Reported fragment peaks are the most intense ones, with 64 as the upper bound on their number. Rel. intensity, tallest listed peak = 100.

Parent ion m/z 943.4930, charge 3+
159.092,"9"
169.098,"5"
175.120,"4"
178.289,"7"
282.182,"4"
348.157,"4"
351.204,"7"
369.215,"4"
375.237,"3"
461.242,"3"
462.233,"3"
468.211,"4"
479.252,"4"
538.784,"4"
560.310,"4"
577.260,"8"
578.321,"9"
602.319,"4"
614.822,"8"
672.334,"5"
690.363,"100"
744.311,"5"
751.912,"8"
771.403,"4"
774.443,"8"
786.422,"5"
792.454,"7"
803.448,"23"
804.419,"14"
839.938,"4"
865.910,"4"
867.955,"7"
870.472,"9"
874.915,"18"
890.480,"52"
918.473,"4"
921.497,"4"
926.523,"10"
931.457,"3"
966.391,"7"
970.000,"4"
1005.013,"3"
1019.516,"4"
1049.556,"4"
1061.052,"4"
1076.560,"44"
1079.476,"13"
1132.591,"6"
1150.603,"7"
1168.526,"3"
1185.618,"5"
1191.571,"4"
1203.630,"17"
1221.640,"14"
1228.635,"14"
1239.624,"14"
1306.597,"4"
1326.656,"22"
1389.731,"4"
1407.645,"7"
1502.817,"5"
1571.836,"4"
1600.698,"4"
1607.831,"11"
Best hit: YTTLVTIEQTAPAISYWSLPSMTVR
Confidence: high, 99%
Elemental formula: C129H202N30O39S; Theoretical neutral mass: 2827.4466 Da; Precursor error: +3.7 ppm; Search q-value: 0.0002; Protein's organism: Escherichia coli; Observed mass: 2827.457 Da
Fragment ions:
159.092,"9" <imm(W)>
169.098,"5" <internal AP>
175.120,"4" <y_1>
178.289,"7" <unknown>
282.182,"4" <internal PAI>
348.157,"4" <b_3-H2O>
351.204,"7" <unknown>
369.215,"4" <internal PAIS>
375.237,"3" <y_3>
461.242,"3" <b_4-H2O>
462.233,"3" <unknown>
468.211,"4" <unknown>
479.252,"4" <b_4>
538.784,"4" <y_9++>
560.310,"4" <b_5-H2O>
577.260,"8" <unknown>
578.321,"9" <b_5>
602.319,"4" <unknown>
614.822,"8" <unknown>
672.334,"5" <unknown>
690.363,"100" <y_6>
744.311,"5" <unknown>
751.912,"8" <unknown>
771.403,"4" <unknown>
774.443,"8" <b_7-H2O>
786.422,"5" <y_7-NH3>
792.454,"7" <b_7>
803.448,"23" <y_7>
804.419,"14" <y_14++>
839.938,"4" <y_15++>
865.910,"4" <unknown>
867.955,"7" <unknown>
870.472,"9" <unknown>
874.915,"18" <unknown>
890.480,"52" <y_8>
918.473,"4" <unknown>
921.497,"4" <b_8>
926.523,"10" <unknown>
931.457,"3" <unknown>
966.391,"7" <unknown>
970.000,"4" <unknown>
1005.013,"3" <unknown>
1019.516,"4" <unknown>
1049.556,"4" <b_9>
1061.052,"4" <unknown>
1076.560,"44" <y_9>
1079.476,"13" <unknown>
1132.591,"6" <b_10-H2O>
1150.603,"7" <b_10>
1168.526,"3" <unknown>
1185.618,"5" <unknown>
1191.571,"4" <unknown>
1203.630,"17" <b_11-H2O>
1221.640,"14" <b_11>
1228.635,"14" <unknown>
1239.624,"14" <y_10>
1306.597,"4" <unknown>
1326.656,"22" <y_11>
1389.731,"4" <b_13>
1407.645,"7" <unknown>
1502.817,"5" <b_14>
1571.836,"4" <b_15-H2O>
1600.698,"4" <unknown>
1607.831,"11" <y_14>

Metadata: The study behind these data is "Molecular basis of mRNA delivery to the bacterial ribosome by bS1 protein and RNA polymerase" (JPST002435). Material from Escherichia coli was analysed. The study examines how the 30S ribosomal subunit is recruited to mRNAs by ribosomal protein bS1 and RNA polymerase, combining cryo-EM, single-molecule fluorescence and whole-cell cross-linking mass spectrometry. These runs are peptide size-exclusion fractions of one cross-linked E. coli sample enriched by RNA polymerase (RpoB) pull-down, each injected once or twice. Sample details: fraction: peptide SEC fraction 7. Cleaved with trypsin. The mass spectrometer used was Orbitrap Fusion Lumos, with HCD as the fragmentation method.